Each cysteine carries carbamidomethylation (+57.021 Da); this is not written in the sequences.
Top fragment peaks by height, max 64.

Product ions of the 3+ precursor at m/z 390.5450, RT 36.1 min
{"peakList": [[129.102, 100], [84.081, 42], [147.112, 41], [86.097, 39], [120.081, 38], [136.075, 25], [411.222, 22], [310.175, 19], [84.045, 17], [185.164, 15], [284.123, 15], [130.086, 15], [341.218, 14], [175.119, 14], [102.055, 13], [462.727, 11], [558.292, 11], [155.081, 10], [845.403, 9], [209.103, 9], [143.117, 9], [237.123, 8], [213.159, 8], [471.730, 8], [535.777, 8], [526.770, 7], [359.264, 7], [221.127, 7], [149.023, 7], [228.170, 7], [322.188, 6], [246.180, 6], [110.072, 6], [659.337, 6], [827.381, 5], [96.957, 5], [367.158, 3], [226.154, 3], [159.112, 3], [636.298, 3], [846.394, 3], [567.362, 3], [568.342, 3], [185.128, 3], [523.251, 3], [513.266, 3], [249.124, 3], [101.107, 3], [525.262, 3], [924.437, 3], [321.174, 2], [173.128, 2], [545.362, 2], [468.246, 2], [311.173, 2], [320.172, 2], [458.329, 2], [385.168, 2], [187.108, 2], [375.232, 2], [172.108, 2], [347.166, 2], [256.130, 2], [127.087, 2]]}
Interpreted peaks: [(84.045, "E-H2O immonium"), (84.081, "K-NH3 immonium"), (101.107, "K immonium"), (102.055, "E immonium"), (120.081, "F immonium"), (129.102, "y1-H2O"), (130.086, "y1-NH3"), (136.075, "Y immonium"), (147.112, "y1"), (228.170, "b2"), (284.123, "int PGE"), (310.175, "y2"), (385.168, "int PGET"), (411.222, "y3"), (462.727, "y8-H2O++"), (471.730, "y8++"), (526.770, "y9-H2O++"), (535.777, "y9++"), (558.292, "y4"), (659.337, "y5"), (845.403, "y7"), (924.437, "y8-H2O")]
Leading candidate: VKPGETFTYK
Confidence in the match: 99%
PTMs: none
Formula: C55H84N12O16
Error: +0.3 ppm
Organism: Homo sapiens
Cleavage: one end was not made by the enzyme
Stretches of unproven order: G4-E5

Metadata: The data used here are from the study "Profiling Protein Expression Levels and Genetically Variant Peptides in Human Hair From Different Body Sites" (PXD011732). The sample is from Homo sapiens. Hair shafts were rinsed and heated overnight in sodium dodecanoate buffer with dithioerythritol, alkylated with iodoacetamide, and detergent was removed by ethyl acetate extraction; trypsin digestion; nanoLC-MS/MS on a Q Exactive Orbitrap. Protein cleavage by trypsin. Fragmentation: HCD; instrument: Q Exactive.